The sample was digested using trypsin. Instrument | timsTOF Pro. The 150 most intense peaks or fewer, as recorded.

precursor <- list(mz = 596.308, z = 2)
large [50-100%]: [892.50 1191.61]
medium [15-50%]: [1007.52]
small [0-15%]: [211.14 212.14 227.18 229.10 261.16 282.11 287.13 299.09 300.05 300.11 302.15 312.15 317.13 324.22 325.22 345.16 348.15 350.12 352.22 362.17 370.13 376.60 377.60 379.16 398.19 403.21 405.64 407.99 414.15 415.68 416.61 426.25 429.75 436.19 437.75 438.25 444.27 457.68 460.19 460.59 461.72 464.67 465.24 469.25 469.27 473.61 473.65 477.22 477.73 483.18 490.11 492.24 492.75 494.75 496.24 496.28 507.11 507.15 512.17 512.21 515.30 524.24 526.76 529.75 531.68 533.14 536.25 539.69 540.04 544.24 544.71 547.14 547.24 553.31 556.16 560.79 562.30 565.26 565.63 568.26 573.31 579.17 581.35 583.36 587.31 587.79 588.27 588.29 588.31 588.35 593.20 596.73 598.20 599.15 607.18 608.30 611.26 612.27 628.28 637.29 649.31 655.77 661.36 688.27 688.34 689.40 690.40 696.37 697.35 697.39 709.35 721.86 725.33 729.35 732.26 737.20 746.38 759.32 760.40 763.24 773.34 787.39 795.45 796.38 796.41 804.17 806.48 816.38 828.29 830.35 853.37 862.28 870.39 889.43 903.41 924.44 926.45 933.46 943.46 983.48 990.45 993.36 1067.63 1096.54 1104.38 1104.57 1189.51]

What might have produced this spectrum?
#1 SPDPVDIHVGR 99%

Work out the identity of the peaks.
y(5) 581.35 | y(6) +D 696.37 | y(7) +V 795.45 | y(8) +P 892.50 | y(9) +D 1007.52 | y(10) +P 1104.57 | b(3) +SPD 300.11 | b(5) +PV 496.24 | b(6) +D 611.26 | y(8)-H2O²⁺ 437.75 | b(3)-H2O 282.11 | b(4)-H2O 379.16 | parent-H2O²⁺ 587.31 | parent-NH3²⁺ 587.79 | parent 1191.61 | int. DPV 312.15 | int. VDIH 465.24 | int. PVDIH 562.30 | int. PVDIHV 661.36 | parent-NH3²⁺ M+1 588.29